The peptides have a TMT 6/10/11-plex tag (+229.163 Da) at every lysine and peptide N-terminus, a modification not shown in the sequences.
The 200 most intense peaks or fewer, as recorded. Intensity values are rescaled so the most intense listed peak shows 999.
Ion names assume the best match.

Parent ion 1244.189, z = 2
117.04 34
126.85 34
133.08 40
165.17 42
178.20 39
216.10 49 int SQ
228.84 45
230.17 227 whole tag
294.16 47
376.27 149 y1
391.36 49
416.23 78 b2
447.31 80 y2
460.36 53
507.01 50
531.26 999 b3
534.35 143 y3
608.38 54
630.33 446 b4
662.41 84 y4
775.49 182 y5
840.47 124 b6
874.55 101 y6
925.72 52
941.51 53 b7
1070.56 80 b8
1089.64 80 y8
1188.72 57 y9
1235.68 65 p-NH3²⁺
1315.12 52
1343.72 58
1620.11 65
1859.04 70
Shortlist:
  GEDVPLTEQTVSQVLQSAK - 0.99
Modifications: only the fixed ones
Chemical formula: C102[13C]8H185N25[15N]2O37
Bond coverage: 14 of 18
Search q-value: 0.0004
Neutral mass: 2486.363 Da
Residues the ladder does not order: G1-E2, P5-L6, Q9-T10, S12-Q13

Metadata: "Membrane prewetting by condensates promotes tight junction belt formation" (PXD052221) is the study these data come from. The biological source of the sample is Canis lupus familiaris. Sample conditions: strain: MDCK-II. Enzyme: trypsin. Acquisition instrument: Orbitrap Fusion Lumos.